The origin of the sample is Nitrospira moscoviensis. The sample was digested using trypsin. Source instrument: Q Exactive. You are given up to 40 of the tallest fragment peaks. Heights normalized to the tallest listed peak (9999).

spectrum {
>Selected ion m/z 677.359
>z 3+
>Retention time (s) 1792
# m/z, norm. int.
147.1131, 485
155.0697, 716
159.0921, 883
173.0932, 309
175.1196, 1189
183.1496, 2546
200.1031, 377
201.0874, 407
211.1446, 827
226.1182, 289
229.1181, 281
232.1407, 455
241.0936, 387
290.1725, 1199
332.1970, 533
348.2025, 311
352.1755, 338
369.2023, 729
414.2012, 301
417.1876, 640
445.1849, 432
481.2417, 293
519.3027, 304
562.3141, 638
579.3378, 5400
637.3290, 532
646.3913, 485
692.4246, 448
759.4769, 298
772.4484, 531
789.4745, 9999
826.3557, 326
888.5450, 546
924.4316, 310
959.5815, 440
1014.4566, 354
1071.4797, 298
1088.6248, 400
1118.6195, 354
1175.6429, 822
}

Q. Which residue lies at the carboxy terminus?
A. Arginine (R)

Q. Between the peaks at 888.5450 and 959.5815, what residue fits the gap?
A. The interval measures 71.0365 and matches alanine (A), residue mass 71.0371.

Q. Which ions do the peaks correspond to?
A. 175.1196 -> y(1) +R; 232.1407 -> y(2) +G; 369.2023 -> y(3) +H; 579.3378 -> y(5) +PL; 290.1725 -> y(5)^2; 692.4246 -> y(6) +I; 789.4745 -> y(7) +P; 888.5450 -> y(8) +V; 959.5815 -> y(9) +A; 1088.6248 -> y(10) +E; 445.1849 -> b(5); 1071.4797 -> b(12); 352.1755 -> y(3)-NH3; 562.3141 -> y(5)-NH3; 772.4484 -> y(7)-NH3; 241.0936 -> b(4)-H2O; 826.3557 -> b(10)-NH3; 924.4316 -> b(11)-H2O; 417.1876 -> a(5); 173.0932 -> internal EA-CO; 183.1496 -> internal PI-CO; 201.0874 -> internal EA; 211.1446 -> internal PI; 229.1181 -> internal VE; 348.2025 -> internal PLH; 159.0921 -> immonium W

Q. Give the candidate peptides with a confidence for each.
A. GGSGWGNLGGVEAVPIPLHGR (prob. 99%)

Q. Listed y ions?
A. y1, y2, y3, y5, y6, y7, y8, y9 and y10.

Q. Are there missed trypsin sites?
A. No, none.